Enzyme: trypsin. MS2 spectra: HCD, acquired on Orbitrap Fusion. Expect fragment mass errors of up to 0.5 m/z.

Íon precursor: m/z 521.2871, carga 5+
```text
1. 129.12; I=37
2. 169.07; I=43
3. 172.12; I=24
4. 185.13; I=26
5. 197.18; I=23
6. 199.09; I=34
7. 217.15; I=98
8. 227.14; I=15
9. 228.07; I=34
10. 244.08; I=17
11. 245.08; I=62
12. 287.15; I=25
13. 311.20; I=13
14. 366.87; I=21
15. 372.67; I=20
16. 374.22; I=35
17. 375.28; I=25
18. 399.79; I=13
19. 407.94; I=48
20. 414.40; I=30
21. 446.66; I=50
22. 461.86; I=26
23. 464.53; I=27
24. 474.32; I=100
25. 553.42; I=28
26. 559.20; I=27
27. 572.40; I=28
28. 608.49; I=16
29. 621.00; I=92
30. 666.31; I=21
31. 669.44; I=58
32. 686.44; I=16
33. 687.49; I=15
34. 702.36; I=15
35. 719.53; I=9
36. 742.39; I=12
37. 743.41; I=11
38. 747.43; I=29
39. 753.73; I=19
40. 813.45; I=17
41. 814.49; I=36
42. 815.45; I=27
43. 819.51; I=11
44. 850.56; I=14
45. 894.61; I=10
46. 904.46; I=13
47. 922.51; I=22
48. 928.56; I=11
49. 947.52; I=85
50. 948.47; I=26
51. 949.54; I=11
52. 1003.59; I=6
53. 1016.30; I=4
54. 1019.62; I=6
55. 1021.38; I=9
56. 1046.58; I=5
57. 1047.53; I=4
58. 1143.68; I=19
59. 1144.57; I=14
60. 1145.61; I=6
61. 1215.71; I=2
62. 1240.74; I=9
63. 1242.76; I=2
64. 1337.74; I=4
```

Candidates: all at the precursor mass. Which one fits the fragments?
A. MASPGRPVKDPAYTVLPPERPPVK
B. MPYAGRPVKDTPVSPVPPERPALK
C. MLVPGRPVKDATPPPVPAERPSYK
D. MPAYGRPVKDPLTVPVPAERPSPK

Best fit: C

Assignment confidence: almost certain
Marked peaks: y3^2 = 199.09 | y8 = 947.52 | y9 = 1046.58 | y10 = 1143.68 | y10^2 = 572.40 | y11 = 1240.74 | y11^2 = 621.00 | y12 = 1337.74 | y12^2 = 669.44 | y12^3 = 446.66 | b2 = 245.08 | y1-H2O = 129.12 | b2-H2O = 227.14 | a2 = 217.15 | b16-H2O^2 or b23^3 = 819.51 | b8 or y7 = 850.56 | y8 M+1 = 948.47 | y9 M+1 = 1047.53 | y10 M+1 = 1144.57